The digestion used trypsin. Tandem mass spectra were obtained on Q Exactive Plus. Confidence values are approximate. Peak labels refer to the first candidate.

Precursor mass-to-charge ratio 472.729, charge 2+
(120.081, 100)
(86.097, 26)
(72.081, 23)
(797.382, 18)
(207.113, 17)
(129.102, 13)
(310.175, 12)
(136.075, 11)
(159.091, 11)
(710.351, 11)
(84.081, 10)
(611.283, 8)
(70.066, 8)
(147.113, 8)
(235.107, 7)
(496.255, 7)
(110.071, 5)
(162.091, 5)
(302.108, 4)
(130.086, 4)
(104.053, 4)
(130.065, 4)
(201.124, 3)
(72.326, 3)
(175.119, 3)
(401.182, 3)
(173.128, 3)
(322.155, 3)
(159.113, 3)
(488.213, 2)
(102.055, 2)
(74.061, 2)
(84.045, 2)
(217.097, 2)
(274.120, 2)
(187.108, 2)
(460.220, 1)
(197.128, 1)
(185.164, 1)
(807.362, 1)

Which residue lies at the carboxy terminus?
K (lysine).

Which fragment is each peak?
147.113 (y1), 310.175 (y2), 496.255 (y3), 611.283 (y4), 710.351 (y5), 797.382 (y6), 235.107 (b2), 129.102 (y1-H2O), 130.086 (y1-NH3), 217.097 (b2-H2O), 207.113 (a2), 159.113 (int(SV-CO)), 187.108 (int(SV)), 401.182 (int(VDW)), 488.213 (int(SVDW)), 72.081 (V immonium), 84.081 (K-NH3 immonium), 120.081 (F immonium), 136.075 (Y immonium), 159.091 (W immonium)

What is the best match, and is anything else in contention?
FSVDWYK
Probability correct: 0.99

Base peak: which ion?
m/z 120.081 = F immonium; the immonium ion of phenylalanine.

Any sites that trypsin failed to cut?
Zero missed sites.

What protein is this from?
Phosphoenolpyruvate carboxylase 1 (PPC1, Q9MAH0), residues 578 to 584 (shared; other genes: 1).

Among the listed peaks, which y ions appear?
y1, y2, y3, y4, y5 and y6.